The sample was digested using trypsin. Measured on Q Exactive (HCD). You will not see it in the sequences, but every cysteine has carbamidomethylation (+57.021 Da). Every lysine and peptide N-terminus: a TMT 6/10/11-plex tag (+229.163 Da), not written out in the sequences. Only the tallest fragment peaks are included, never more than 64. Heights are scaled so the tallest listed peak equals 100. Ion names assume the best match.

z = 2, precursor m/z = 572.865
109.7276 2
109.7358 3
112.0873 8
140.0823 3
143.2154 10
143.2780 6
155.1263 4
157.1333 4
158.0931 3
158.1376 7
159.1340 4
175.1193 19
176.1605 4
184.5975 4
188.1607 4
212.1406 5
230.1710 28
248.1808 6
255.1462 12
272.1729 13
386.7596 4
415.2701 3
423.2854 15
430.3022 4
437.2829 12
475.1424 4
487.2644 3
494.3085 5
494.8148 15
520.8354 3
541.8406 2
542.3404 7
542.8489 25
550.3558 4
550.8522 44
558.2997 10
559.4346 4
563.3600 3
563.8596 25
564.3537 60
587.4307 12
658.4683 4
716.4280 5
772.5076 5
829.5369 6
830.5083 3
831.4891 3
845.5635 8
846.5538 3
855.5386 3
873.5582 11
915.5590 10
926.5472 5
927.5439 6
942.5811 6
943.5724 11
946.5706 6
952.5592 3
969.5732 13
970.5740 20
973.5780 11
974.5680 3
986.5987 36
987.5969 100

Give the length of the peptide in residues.
7 residues in total.

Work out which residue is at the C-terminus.
Residue: arginine (R).

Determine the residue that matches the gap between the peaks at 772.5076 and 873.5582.
Spacing 101.0506 -> threonine (T), residue mass 101.0477.

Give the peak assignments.
y1 at 175.12, y2 at 272.17, y5 at 487.26, y6 at 558.30, b1 at 587.43, b2 at 658.47, b4 at 772.51, b4^2 at 386.76, b5 at 873.56, b5^2 at 437.28, y1-NH3 at 158.09, y2-NH3 at 255.15, a1 at 559.43, a5 at 845.56, prec-H2O^2 at 563.86, prec-NH3^2 at 564.35, imm R-NH3 at 112.09, intact tag at 230.17

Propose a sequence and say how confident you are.
- KAGGTPR (confidence 0.90)

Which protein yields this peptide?
Histone H1.2 (H1-2, P16403), residues 27 to 33.

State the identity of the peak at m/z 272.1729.
The peak at m/z 272.1729 comes from y2, that is, the last 2 residues (PR), charge 1+.